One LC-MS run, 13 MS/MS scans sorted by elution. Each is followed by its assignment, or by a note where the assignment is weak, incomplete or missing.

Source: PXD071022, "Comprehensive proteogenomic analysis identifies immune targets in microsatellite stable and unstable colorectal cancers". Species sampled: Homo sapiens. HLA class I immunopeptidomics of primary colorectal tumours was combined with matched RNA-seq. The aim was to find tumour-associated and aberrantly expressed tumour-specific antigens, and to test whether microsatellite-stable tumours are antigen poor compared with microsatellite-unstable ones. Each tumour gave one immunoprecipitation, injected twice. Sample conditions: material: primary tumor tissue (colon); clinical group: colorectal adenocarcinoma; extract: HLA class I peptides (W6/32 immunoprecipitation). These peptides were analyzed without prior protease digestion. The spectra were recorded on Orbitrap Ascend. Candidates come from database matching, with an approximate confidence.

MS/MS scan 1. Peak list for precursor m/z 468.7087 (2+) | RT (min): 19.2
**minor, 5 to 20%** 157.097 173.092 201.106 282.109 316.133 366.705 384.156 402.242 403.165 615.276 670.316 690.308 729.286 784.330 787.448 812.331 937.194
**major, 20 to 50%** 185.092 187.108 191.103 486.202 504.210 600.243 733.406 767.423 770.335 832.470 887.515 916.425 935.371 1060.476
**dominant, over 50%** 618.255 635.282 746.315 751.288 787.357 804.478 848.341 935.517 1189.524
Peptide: MPSSTNQTA
Confidence: 0.99
Alternative assignments: none
PTMs: none
Calculated mass: 935.4018 Da
Precursor error: +1.1 ppm
Explained intensity: 33%
Bonds covered: 5 of 8
Protein's organism: Homo sapiens
Order not fixed by the main ion series: M1-S3, T8-A9
Peak assignments: 173.092 y(2)-H2O, 191.103 y(2), 201.106 a(2), 316.133 b(3), 403.165 b(4), 486.202 b(5)-H2O, 504.210 b(5), 600.243 b(6)-H2O, 615.276 int PSSTNQ, 618.255 b(6), 690.308 y(7)-H2O, 729.286 b(7)-NH3, 746.315 b(7), 787.357 y(8)-H2O

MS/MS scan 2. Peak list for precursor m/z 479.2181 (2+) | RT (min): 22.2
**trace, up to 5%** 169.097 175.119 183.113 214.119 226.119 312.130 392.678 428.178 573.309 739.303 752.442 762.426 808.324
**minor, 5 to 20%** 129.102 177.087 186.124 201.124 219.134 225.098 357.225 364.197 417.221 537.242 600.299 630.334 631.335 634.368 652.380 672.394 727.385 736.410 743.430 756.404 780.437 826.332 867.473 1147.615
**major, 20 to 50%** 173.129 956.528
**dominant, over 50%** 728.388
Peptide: SHSPQSDSL
Confidence: 0.90
Alternative assignments: none
PTMs: none
Calculated mass: 956.4199 Da
Precursor error: +1.8 ppm
Explained intensity: 13%
Bonds covered: 5 of 8
Protein's organism: Homo sapiens
Order not fixed by the main ion series: S1-H2, P4-Q5, S6-D7
Peak assignments: 201.124 y(2)-H2O, 219.134 y(2), 225.098 b(2), 312.130 b(3), 537.242 b(5), 739.303 b(7), 808.324 b(8)-H2O, 826.332 b(8)

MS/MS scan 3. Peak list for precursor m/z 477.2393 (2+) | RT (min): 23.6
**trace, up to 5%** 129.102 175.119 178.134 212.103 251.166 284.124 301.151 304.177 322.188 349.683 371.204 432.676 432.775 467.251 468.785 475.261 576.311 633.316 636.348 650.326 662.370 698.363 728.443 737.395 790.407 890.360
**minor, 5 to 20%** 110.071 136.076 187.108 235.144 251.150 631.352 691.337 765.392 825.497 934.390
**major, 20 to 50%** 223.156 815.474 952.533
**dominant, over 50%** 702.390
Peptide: YVDTGGVSR
Confidence: 0.90
Alternative assignments: none
PTMs: none
Calculated mass: 952.4614 Da
Precursor error: +2.8 ppm
Explained intensity: 12%
Bonds covered: 5 of 8
Protein's organism: Homo sapiens
Order not fixed by the main ion series: G5-S8
Peak assignments: 136.076 imm Y, 175.119 y(1), 235.144 a(2), 475.261 y(5), 576.311 y(6), 691.337 y(7), 790.407 y(8)
Probably co-isolated: HIAGSVNVR (2+, m/z 476.77): 251.150 b(2), 322.188 b(3), 631.352 y(6), 702.390 y(7), 815.474 y(8)

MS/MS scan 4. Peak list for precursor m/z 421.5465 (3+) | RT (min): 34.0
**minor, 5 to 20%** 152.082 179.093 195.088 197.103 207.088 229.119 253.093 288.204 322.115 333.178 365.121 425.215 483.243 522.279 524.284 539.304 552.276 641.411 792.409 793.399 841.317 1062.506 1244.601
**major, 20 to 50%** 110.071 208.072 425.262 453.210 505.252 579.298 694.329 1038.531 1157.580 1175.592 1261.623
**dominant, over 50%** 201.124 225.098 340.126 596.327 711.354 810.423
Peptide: SHDIVDGNHRL
Confidence: 0.99
Alternative assignments: none
PTMs: none
Calculated mass: 1261.6163 Da
Precursor error: +1.0 ppm
Explained intensity: 82%
Bonds covered: 9 of 10
Order not fixed by the main ion series: R10-L11
Peak assignments: 110.071 imm H, 197.103 a(2), 201.124 int DI-CO, 207.088 b(2)-H2O, 225.098 b(2), 229.119 int DI, 253.093 int HD, 288.204 y(2), 322.115 b(3)-H2O, 340.126 b(3), 425.215 a(4), 425.262 y(3), 453.210 b(4), 522.279 y(4)-NH3, 524.284 a(5), 539.304 y(4), 552.276 b(5), 579.298 y(5)-NH3, 596.327 y(5), 694.329 y(6)-NH3, 711.354 y(6), 792.409 y(7)-H2O, 793.399 y(7)-NH3, 810.423 y(7), 1038.531 y(9), 1157.580 y(10)-H2O, 1175.592 y(10)

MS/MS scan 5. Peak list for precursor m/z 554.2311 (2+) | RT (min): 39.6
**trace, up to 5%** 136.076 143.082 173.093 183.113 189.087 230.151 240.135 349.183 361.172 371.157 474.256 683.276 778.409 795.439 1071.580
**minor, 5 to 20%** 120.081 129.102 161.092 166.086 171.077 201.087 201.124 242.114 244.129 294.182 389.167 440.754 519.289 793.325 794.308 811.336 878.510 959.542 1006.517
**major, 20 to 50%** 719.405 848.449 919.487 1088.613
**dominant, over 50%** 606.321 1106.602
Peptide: QHESSNQMF
Confidence: 0.90
Alternative assignments: none
PTMs: none
Calculated mass: 1106.4451 Da
Precursor error: +2.3 ppm
Explained intensity: 8%
Bonds covered: 3 of 8
Protein's organism: Homo sapiens
Order not fixed by the main ion series: Q1-N6
Peak assignments: 120.081 imm F, 166.086 y(1), 683.276 b(6), 793.325 b(7)-H2O, 794.308 b(7)-NH3, 811.336 b(7)

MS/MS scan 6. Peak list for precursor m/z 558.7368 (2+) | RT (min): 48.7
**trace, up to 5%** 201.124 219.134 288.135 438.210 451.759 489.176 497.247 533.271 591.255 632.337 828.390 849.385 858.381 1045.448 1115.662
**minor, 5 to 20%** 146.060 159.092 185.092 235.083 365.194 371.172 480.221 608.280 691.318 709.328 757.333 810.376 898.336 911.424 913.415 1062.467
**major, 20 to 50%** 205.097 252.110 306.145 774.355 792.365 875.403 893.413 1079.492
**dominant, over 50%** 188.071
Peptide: NHSDPESMSL
Confidence: 0.60
Alternative assignments: none
Peak assignments: 201.124 y(2)-H2O, 219.134 y(2), 235.083 b(2)-NH3, 252.110 b(2), 898.336 b(8)
Probably co-isolated: NHIDQTTTW (2+, m/z 558.26): 205.097 y(1), 306.145 y(2), 365.194 b(3), 480.221 b(4), 608.280 b(5), 709.328 b(6), 810.376 b(7), 911.424 b(8)

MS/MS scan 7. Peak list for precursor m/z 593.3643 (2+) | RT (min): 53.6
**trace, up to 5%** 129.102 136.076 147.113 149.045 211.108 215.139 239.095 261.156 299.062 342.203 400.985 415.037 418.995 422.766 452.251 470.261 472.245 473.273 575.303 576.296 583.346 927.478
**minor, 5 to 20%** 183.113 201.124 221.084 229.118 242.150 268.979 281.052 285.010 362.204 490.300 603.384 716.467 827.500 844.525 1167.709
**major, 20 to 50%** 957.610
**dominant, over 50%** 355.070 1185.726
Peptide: EVIQLIKTNK
Confidence: 0.99
Alternative assignments: none
PTMs: none
Calculated mass: 1184.7129 Da
Precursor error: +1.0 ppm
Explained intensity: 49%
Bonds covered: 8 of 9
Protein's organism: Homo sapiens
Order not fixed by the main ion series: E1-V2
Peak assignments: 129.102 y(1)-H2O, 147.113 y(1), 201.124 a(2), 211.108 b(2)-H2O, 229.118 b(2), 261.156 y(2), 342.203 b(3), 362.204 y(3), 422.766 y(7)++, 452.251 b(4)-H2O, 470.261 b(4), 473.273 y(4)-NH3, 490.300 y(4), 583.346 b(5), 603.384 y(5), 716.467 y(6), 827.500 y(7)-NH3, 844.525 y(7), 957.610 y(8), 1185.726 p

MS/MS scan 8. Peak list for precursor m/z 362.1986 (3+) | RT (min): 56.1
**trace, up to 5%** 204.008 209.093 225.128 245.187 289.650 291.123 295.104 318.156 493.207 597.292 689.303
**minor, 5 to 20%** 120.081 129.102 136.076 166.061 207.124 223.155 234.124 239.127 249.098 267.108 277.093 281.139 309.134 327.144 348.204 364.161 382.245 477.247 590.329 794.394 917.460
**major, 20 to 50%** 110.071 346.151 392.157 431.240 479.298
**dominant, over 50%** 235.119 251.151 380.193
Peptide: IHEPEPHIL
Confidence: 0.99
Alternative assignments: none
PTMs: none
Calculated mass: 1083.5713 Da
Precursor error: +2.5 ppm
Explained intensity: 48%
Bonds covered: 6 of 8
Order not fixed by the main ion series: I1-H2
Peak assignments: 110.071 imm H, 223.155 a(2), 239.127 b(4)++, 245.187 y(2), 251.151 b(2), 346.151 int HEP-H2O, 348.204 int PHI, 364.161 int HEP, 380.193 b(3), 382.245 y(3), 477.247 b(4), 479.298 y(4), 493.207 int HEPE, 590.329 y(5)-H2O

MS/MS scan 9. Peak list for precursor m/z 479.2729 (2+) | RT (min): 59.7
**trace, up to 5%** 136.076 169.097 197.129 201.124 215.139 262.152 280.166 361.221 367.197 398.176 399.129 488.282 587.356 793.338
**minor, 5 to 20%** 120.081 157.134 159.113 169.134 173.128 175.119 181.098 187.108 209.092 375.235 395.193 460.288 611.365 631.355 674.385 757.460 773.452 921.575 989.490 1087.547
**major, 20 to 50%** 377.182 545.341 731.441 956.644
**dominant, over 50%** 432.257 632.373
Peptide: EPVSLGSLR
Confidence: 0.99
Alternative assignments: none
PTMs: none
Calculated mass: 956.5291 Da
Precursor error: +2.2 ppm
Explained intensity: 62%
Bonds covered: 6 of 8
Protein's organism: Homo sapiens
Order not fixed by the main ion series: E1-P2, S7-L8
Peak assignments: 159.113 int VS-CO, 169.097 int VS-H2O, 169.134 int PV-CO, 173.128 int SL-CO, 175.119 y(1), 187.108 int VS, 197.129 int PV, 201.124 int SL, 209.092 b(2)-H2O, 375.235 y(3), 395.193 b(4)-H2O, 432.257 y(4), 545.341 y(5), 632.373 y(6), 731.441 y(7)

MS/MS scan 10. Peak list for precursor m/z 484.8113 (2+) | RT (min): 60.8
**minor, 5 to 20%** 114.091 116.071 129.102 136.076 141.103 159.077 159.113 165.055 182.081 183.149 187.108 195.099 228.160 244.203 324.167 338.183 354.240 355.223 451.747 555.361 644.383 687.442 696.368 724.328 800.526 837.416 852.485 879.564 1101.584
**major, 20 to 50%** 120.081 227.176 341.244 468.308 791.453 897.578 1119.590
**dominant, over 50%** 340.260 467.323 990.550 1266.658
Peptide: APLDLKIKA
Confidence: 0.85
Alternative assignments: none
PTMs: none
Calculated mass: 967.6066 Da
Precursor error: +1.5 ppm
Explained intensity: 11%
Bonds covered: 4 of 8
Protein's organism: Homo sapiens
Order not fixed by the main ion series: D4-K8
Peak assignments: 141.103 a(2), 687.442 y(6), 800.526 y(7), 879.564 b(8), 897.578 y(8)
Probably co-isolated: DAFEAQFQKNVR (3+, m/z 484.91): 644.383 y(5), 791.453 y(6), 990.550 y(8), 1119.590 y(9), 1266.658 y(10)

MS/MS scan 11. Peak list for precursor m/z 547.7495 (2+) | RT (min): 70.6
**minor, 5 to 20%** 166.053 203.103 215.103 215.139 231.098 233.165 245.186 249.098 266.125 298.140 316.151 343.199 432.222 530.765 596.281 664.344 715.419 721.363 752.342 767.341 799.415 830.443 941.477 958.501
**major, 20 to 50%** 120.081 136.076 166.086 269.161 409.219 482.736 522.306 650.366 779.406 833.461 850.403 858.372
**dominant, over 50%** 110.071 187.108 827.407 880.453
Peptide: THQASAFDAF
Confidence: 0.90
Alternative assignments: none
PTMs: none
Calculated mass: 1093.4829 Da
Precursor error: +1.4 ppm
Explained intensity: 17%
Bonds covered: 3 of 9
Protein's organism: Homo sapiens
Order not fixed by the main ion series: T1-A6, F7-D8
Peak assignments: 110.071 imm H, 120.081 imm F, 166.086 y(1), 596.281 b(6), 858.372 b(8)
Probably co-isolated: DVTEQISRF (2+, m/z 547.78): 215.103 b(2), 316.151 b(3), 409.219 y(3), 522.306 y(4), 650.366 y(5), 779.406 y(6), 880.453 y(7)

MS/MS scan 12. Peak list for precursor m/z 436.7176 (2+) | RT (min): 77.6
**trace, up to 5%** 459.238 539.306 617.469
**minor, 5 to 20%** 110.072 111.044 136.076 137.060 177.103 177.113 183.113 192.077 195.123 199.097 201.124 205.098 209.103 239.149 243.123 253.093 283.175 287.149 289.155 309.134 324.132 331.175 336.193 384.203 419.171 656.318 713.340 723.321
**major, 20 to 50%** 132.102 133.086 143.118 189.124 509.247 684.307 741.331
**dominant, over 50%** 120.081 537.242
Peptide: AHDGGVFGL
Confidence: 0.99
Alternative assignments: none
PTMs: none
Calculated mass: 871.4188 Da
Precursor error: +2.1 ppm
Explained intensity: 67%
Bonds covered: 5 of 8
Protein's organism: Homo sapiens
Order not fixed by the main ion series: A1-H2, G4-V6
Peak assignments: 110.072 imm H, 120.081 imm F, 132.102 y(1), 177.103 int FG-CO, 189.124 y(2), 205.098 int FG, 209.103 b(2), 253.093 int HD, 324.132 b(3), 336.193 y(3), 509.247 a(6), 537.242 b(6), 656.318 a(7), 684.307 b(7), 713.340 a(8), 723.321 b(8)-H2O, 741.331 b(8)

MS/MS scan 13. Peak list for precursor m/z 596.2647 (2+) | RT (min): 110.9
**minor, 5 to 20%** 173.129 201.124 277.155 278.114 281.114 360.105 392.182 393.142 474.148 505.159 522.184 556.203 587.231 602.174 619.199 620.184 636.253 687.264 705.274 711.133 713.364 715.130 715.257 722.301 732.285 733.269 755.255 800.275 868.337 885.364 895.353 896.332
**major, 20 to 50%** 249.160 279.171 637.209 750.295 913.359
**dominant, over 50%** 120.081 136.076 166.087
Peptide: YNDEDIYLF
Confidence: 0.99
Alternative assignments: none
PTMs: none
Calculated mass: 1190.5132 Da
Precursor error: +1.4 ppm
Explained intensity: 81%
Bonds covered: 7 of 8
Order not fixed by the main ion series: Y1-N2
Peak assignments: 120.081 imm F, 136.076 imm Y, 166.087 y(1), 249.160 int IY-CO, 277.155 int IY, 278.114 b(2), 279.171 y(2), 360.105 int DED, 392.182 int DIY, 393.142 b(3), 474.148 int NDED, 505.159 b(4)-NH3, 522.184 b(4), 619.199 b(5)-H2O, 620.184 b(5)-NH3, 637.209 b(5), 722.301 a(6), 732.285 b(6)-H2O, 733.269 b(6)-NH3, 750.295 b(6), 885.364 a(7), 895.353 b(7)-H2O, 896.332 b(7)-NH3, 913.359 b(7)